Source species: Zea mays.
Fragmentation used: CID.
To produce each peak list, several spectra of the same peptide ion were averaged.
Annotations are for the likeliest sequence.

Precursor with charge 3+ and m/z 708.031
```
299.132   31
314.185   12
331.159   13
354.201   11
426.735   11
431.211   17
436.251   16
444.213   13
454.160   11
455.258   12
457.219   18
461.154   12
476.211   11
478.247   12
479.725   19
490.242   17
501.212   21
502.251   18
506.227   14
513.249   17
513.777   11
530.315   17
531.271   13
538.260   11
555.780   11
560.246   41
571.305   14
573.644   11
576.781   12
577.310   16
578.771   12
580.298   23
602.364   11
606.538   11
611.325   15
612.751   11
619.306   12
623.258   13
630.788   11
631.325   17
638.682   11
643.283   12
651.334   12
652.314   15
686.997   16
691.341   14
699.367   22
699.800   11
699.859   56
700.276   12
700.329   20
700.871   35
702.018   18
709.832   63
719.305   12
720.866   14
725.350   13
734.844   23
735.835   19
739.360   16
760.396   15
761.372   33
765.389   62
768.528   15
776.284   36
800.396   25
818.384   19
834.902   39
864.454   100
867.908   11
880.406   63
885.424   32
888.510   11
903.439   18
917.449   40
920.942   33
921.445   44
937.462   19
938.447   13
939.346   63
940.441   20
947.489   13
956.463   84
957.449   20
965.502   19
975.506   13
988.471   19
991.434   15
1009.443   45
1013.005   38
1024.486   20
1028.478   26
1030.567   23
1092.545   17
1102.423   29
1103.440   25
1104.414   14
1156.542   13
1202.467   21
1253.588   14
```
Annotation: 956.463 y18^2+, 921.445 y17^2+ iso1, 834.902 y15^2+, 1013.005 y19^2+, 920.942 y17^2+, 885.424 y16^2+, 800.396 y7, 734.844 y13^2+, 1024.486 y9, 937.462 y8, 988.471 b19^2+, 702.018 parent-H2O^3+, 502.251 y4, 436.251 b5-H2O, 691.341 y12^2+, 1253.588 y11, 331.159 internal AATS, 576.781 y10^2+
ID: PLAATSLSQTQSHGIQEEPK (secure, 99%)
Mods: none | Elemental formula: C90H148N26O33 | Matched intensity: 22% | Order taken from the database: S6-L7, G14-Q16, E17-P19